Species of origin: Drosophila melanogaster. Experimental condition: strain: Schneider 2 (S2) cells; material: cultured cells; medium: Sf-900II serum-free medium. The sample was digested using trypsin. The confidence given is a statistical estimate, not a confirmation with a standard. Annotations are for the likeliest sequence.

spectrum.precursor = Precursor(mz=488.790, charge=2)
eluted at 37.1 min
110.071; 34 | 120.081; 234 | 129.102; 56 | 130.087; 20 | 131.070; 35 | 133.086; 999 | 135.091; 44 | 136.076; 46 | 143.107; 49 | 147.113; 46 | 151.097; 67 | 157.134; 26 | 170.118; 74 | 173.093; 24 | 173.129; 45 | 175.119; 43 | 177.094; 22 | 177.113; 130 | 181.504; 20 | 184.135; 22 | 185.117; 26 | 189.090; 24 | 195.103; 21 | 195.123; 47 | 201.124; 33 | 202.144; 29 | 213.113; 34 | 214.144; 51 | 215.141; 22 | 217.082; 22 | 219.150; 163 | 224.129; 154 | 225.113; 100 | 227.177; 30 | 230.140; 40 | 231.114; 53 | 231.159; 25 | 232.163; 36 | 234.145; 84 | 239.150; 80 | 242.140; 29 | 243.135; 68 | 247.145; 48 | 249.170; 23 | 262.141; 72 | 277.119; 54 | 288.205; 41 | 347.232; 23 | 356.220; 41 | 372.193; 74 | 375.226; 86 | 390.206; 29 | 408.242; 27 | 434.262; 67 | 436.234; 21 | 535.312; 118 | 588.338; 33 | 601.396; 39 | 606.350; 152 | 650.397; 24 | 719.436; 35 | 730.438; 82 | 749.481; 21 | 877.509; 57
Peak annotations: 147.113: y1+ +K, 262.141: y2+ +D, 375.226: y3+ +L, 601.396: y5+ +II, 730.438: y6+ +E, 877.509: y7+ +F, 247.145: b2+ +VF, 129.102: y1-H2O+, 130.087: y1-NH3+, 219.150: a2+, 120.081: imm(F)
Candidates, best first: {"VFEIILDK": "secure"}
Elemental formula: C47H77N9O13
Matched intensity: 21%
Cleavages seen: 6 of 7
Taxon: Drosophila melanogaster
Order not fixed by the main ion series: none